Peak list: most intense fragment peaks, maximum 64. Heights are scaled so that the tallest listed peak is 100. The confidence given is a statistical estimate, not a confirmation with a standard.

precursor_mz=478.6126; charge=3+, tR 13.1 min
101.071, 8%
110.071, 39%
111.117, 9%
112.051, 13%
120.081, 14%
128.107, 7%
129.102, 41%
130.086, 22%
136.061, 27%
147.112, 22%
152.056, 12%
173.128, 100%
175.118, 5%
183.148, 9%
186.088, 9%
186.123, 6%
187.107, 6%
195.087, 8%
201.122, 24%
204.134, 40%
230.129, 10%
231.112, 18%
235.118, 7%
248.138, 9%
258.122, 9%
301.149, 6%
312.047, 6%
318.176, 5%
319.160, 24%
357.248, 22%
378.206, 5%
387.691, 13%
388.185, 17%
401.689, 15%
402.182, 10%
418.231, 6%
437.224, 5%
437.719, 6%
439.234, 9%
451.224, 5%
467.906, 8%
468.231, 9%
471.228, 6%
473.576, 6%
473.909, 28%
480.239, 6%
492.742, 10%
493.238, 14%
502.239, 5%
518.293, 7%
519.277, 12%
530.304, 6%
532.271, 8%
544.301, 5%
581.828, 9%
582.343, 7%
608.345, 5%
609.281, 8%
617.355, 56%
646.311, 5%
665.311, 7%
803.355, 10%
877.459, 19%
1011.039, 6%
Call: SIAASARPVSHPLK, highly likely, 90%
Modified residues: none
Formula: C63H108N20O18
Monoisotopic mass: 1432.8150 Da
Error: +0.6 ppm
Taxon: Caulobacter vibrioides
Measured neutral mass: 1432.816 Da
What each peak is: [(173.128, "a2"), (617.355, "y12++"), (129.102, "y1-H2O"), (110.071, "H immonium"), (201.122, "b2"), (130.086, "y1-NH3"), (357.248, "y3"), (147.112, "y1"), (301.149, "internal-AASA"), (608.345, "y12-H2O++")]

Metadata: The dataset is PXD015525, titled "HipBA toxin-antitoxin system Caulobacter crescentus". The sample was taken from Caulobacter vibrioides NA1000. The sample: strain: NA1000; material: cells; genotype: wild type; time: exponential phase; medium: PYE; extract: SCX fraction, IMAC phosphopeptide enrichment. The peptides come from proteins digested with trypsin. How were the spectra acquired? On Q Exactive, using HCD.